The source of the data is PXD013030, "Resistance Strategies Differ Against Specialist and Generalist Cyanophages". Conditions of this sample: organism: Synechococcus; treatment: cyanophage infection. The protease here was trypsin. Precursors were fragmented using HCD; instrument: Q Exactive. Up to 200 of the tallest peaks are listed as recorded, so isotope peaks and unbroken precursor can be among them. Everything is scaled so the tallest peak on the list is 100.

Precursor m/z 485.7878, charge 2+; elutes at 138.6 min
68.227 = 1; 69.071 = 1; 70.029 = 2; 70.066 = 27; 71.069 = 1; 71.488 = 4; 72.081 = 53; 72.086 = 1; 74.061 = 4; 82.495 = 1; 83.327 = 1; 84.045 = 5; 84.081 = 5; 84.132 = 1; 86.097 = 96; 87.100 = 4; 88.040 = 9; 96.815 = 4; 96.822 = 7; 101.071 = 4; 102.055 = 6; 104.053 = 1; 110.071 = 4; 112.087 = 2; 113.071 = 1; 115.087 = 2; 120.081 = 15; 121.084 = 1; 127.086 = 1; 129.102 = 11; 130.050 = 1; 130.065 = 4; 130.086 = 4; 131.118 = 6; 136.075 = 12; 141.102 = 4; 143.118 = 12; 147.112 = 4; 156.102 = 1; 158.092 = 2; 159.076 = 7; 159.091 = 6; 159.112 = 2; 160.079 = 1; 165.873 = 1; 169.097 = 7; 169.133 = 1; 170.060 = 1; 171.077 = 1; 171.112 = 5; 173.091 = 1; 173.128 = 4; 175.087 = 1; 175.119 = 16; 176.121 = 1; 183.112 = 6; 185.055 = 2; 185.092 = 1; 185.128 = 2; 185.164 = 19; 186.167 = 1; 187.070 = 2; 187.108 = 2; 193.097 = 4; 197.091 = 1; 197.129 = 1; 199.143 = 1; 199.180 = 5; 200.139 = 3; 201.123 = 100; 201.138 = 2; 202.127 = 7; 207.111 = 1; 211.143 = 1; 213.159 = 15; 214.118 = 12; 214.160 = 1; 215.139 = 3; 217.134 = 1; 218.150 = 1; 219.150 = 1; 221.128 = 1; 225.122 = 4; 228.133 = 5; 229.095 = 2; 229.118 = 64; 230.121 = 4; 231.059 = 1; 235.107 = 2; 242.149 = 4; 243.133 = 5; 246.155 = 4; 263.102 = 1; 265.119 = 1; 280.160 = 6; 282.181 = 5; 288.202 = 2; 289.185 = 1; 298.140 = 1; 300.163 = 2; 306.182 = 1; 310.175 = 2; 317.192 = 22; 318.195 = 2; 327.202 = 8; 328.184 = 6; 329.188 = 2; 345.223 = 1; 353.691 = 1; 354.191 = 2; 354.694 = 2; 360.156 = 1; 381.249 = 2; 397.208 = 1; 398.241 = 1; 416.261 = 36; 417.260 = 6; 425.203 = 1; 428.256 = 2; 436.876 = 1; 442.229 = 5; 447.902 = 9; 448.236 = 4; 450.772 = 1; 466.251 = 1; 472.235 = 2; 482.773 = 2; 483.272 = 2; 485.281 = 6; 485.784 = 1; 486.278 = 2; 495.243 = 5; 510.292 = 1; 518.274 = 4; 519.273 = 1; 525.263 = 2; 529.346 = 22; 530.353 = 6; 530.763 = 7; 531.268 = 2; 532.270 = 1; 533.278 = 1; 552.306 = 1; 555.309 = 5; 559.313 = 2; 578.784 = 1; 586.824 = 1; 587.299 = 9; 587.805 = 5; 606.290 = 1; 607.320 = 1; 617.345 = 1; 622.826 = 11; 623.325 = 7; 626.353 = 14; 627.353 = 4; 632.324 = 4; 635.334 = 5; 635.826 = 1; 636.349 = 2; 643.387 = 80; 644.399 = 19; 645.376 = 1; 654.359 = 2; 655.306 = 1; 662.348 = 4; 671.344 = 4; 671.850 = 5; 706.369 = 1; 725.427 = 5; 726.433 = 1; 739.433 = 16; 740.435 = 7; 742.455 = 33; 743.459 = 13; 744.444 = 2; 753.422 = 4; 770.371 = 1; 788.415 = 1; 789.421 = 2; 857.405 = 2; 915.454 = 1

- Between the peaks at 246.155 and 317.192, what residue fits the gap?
  Delta = 71.037; match: alanine (A) (residue mass 71.037).

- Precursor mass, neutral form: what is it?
  Neutral mass: 969.561 Da; formula: (m/z − 1.00728) × 2.

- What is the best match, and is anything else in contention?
  DLVNLVAAR (prob. 99%)

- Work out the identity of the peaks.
  immonium V (72.081); immonium L/I (86.097); immonium L/I 13C (87.100); a1+ (88.040); immonium R-NH3 (112.087); internal VA-CO (143.118); y1-NH3+ (158.092); internal VA (171.112); y1+ (175.119); y1+ 13C (176.121); internal LV-CO (185.164); internal LV-CO 13C (186.167); internal NL-CO (200.139); a2+ (201.123); a2+ 13C (202.127); internal LV (213.159); internal VN (214.118); internal NL (228.133); b2+ (229.118); b2+ 13C (230.121); internal VAA (242.149); y2+ (246.155); y3-NH3+ (300.163); b3-H2O+ (310.175); y3+ (317.192); y3+ 13C (318.195); internal LVN (327.202); b3+ (328.184); b3+ 13C (329.188); internal NLVA (398.241); y4+ (416.261); b4-NH3+ (425.203); b4+ (442.229); precursor++ (485.784); y5+ (529.346); y5+ 13C (530.353); b5+ (555.309); y6+ (643.387); y7+ (742.455); y7+ 13C (743.459)